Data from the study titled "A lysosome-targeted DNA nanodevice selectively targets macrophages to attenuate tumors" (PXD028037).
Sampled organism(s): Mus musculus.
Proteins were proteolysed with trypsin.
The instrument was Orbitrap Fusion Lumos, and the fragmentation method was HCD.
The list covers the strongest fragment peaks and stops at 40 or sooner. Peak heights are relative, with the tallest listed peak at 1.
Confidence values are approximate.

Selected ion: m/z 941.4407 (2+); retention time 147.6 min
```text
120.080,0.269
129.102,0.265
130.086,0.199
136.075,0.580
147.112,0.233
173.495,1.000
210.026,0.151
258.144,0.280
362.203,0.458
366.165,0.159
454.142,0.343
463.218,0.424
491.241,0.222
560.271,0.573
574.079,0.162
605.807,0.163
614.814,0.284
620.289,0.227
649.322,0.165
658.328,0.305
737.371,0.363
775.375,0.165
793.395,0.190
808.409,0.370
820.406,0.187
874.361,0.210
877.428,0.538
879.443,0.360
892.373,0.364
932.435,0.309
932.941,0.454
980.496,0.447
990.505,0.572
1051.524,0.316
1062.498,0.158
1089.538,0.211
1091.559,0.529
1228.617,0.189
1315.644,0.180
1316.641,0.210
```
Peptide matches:
#1 C(+39.99)FYISHTLGSLEESQK | leaning
Observed mass: 1880.867 Da
Peak annotations: 136.08 imm Y, 990.51 y9, 877.43 y8, 1091.56 y10, 362.20 y3, 932.94 precursor-H2O++ isotope, 892.37 b7, 454.14 b3, 932.44 precursor-H2O++, 658.33 y12++, 614.81 y11++, 258.14 y2-NH3, 120.08 imm F, 129.10 y1-H2O, 147.11 y1, 620.29 y5, 491.24 y4, 1316.64 y12 isotope, 874.36 b7-H2O, 130.09 y1-NH3, 1228.62 y11, 820.41 y7, 1315.64 y12, 649.32 y12-H2O++, 605.81 y11-H2O++